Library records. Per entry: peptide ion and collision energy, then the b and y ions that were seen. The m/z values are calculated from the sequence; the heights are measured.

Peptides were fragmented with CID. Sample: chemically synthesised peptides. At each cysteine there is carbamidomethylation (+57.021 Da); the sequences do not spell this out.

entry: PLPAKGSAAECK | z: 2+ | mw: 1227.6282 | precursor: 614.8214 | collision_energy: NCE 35
211.144 = 4 <b2>
307.143 = 5 <y2>
308.197 = 1 <b3>
425.708 = 2 <y8 2+>
461.227 = 1 <y9 2+>
507.223 = 3 <y4>
509.753 = 100 <y10 2+>
566.295 = 4 <y11 2+>
578.260 = 2 <y5>
665.292 = 2 <y6>
722.314 = 14 <y7>
793.457 = 1 <b9>
850.409 = 3 <y8>
921.446 = 1 <y9>
922.499 = 5 <b10>
1018.499 = 22 <y10>
1082.530 = 1 <b11>

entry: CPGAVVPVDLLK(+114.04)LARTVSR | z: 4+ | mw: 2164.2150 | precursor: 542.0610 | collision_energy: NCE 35
262.151 = 1 <y2>
309.688 = 2 <y5 2+>
315.112 = 1 <b3>
345.206 = 7 <y6 2+>
386.149 = 3 <b4>
386.575 = 2 <y9 3+>
401.748 = 4 <y7 2+>
424.270 = 8 <y10 3+>
462.267 = 4 <y4>
462.612 = 6 <y11 3+>
485.218 = 14 <b5>
522.817 = 19 <y8 2+>
527.986 = 100 <y13 3+>
568.659 = 3 <b15 3+>
579.359 = 21 <y9 2+>
584.286 = 33 <b6>
594.032 = 1 <y15 3+>
602.342 = 1 <b16 3+>
635.901 = 14 <y10 2+>
636.718 = 4 <y17 3+>
669.069 = 3 <y18 3+>
689.405 = 1 <y6>
693.415 = 31 <y11 2+>
742.949 = 5 <y12 2+>
774.434 = 1 <b14 2+>
780.407 = 2 <b8>
791.475 = 39 <y13 2+>
841.010 = 2 <y14 2+>
895.434 = 6 <b9>
1008.518 = 2 <b10>

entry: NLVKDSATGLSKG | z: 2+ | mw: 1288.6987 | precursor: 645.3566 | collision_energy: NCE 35
228.134 = 12 <b2>
291.166 = 6 <y3>
327.203 = 19 <b3>
461.272 = 12 <y5>
500.277 = 6 <b10 2+>
531.793 = 38 <y11 2+>
543.793 = 12 <b11 2+>
562.320 = 100 <y6>
570.325 = 12 <b5>
588.335 = 12 <y12 2+>
607.841 = 12 <b12 2+>
633.357 = 50 <y7>
720.389 = 12 <y8>
835.416 = 44 <y9>
963.511 = 50 <y10>
999.547 = 38 <b10>
1062.579 = 25 <y11>
1086.579 = 19 <b11>

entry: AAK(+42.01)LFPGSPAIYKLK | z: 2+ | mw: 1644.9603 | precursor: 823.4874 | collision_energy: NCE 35
313.187 = 22 <b3>
388.292 = 2 <y3>
426.271 = 11 <b4>
460.284 = 4 <y8 2+>
491.771 = 1 <b10 2+>
537.321 = 2 <y10 2+>
551.355 = 5 <y4>
573.340 = 21 <b5>
610.856 = 1 <y11 2+>
664.439 = 1 <y5>
667.398 = 1 <y12 2+>
670.392 = 2 <b6>
750.435 = 1 <b14 2+>
752.450 = 9 <y13 2+>
787.969 = 1 <y14 2+>
814.446 = 16 <b8>
832.529 = 5 <y7>
919.561 = 2 <y8>
976.583 = 5 <y9>
1073.635 = 100 <y10>
1095.620 = 3 <b11>
1220.704 = 29 <y11>
1258.683 = 2 <b12>
1333.788 = 9 <y12>
1386.778 = 2 <b13>
1499.862 = 1 <b14>

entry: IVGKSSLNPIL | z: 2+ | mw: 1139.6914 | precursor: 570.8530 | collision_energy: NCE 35
213.160 = 9 <b2>
342.239 = 26 <y3>
343.216 = 4 <b7 2+>
398.276 = 3 <b4>
400.237 = 3 <b8 2+>
448.764 = 63 <b9 2+>
456.282 = 11 <y4>
505.306 = 100 <b10 2+>
514.311 = 3 <y10 2+>
685.424 = 14 <b7>
743.430 = 3 <y7>
799.467 = 59 <b8>
896.520 = 1 <b9>
928.546 = 36 <y9>
1009.604 = 3 <b10>
1027.615 = 1 <y10>

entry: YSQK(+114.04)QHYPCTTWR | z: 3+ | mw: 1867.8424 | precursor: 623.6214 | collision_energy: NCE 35
251.103 = 6 <b2>
311.153 = 1 <b4 2+>
361.198 = 7 <y2>
362.166 = 3 <y5 2+>
375.182 = 2 <b5 2+>
379.161 = 2 <b3>
410.692 = 30 <y6 2+>
443.712 = 12 <b6 2+>
462.246 = 5 <y3>
492.224 = 30 <y7 2+>
525.244 = 29 <b7 2+>
560.753 = 14 <y8 2+>
563.294 = 14 <y4>
573.770 = 5 <b8 2+>
653.785 = 4 <b9 2+>
723.324 = 13 <y5>
745.852 = 68 <y10 2+>
749.358 = 5 <b5>
754.833 = 3 <b11 2+>
809.881 = 22 <y11 2+>
820.377 = 100 <y6>
847.873 = 4 <b12 2+>
853.397 = 34 <y12 2+>
886.417 = 14 <b6>
983.440 = 13 <y7>
1049.480 = 8 <b7>
1120.499 = 2 <y8>

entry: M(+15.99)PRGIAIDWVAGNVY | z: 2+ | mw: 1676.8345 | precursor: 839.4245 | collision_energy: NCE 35
401.197 = 1 <b3>
452.214 = 2 <y4>
523.251 = 4 <y5>
571.302 = 3 <b5>
578.303 = 4 <b10 2+>
613.821 = 3 <b11 2+>
622.320 = 2 <y6>
642.339 = 7 <b6>
699.353 = 23 <b13 2+>
717.380 = 3 <y13 2+>
748.888 = 100 <b14 2+>
755.423 = 12 <b7>
808.399 = 6 <y7>
870.450 = 8 <b8>
923.426 = 3 <y8>
1056.530 = 8 <b9>
1107.547 = 1 <y10>
1155.598 = 23 <b10>
1226.635 = 11 <b11>
1283.656 = 2 <b12>
1397.699 = 2 <b13>